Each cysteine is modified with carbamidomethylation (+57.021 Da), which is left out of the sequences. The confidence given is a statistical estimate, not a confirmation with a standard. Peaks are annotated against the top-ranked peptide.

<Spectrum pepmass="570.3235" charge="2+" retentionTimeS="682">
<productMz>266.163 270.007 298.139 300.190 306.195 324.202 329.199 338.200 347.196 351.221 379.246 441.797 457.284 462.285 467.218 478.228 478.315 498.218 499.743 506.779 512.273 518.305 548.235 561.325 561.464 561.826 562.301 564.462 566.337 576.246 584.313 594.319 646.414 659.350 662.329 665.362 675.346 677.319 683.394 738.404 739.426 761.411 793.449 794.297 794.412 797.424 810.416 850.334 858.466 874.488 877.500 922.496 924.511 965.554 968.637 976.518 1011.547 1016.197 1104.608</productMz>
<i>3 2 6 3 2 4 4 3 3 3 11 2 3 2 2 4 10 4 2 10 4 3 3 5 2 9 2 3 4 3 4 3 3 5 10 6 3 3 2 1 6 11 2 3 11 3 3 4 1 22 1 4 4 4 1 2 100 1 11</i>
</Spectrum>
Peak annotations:
- y_3, 347.20
- y_6, 662.33
- y_7, 761.41
- y_8, 874.49
- y_9, 1011.55
- b_2, 266.16
- b_3, 379.25
- b_4, 478.32
- b_7, 793.45
- b_8, 922.50
- b_6-H2O, 646.41
- b_6-NH3²⁺, 324.20
- b_9-NH3, 976.52
- precursor-H2O²⁺, 561.33
- int(LVS), 300.19
Ranked matches: {"KHLVSVEEAK": 0.99}
Molecular formula: C50H86N14O16; Error: -1.9 ppm; Explained intensity: 54%; Species: Flavobacterium johnsoniae; Precursor neutral mass: 1138.632 Da

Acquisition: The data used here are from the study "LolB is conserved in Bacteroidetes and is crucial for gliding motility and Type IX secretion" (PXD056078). Taxonomy: Flavobacterium johnsoniae. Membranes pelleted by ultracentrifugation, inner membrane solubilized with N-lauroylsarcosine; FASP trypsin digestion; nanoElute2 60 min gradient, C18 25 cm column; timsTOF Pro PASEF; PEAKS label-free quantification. The peptides come from proteins digested with trypsin. Data acquired on timsTOF Pro.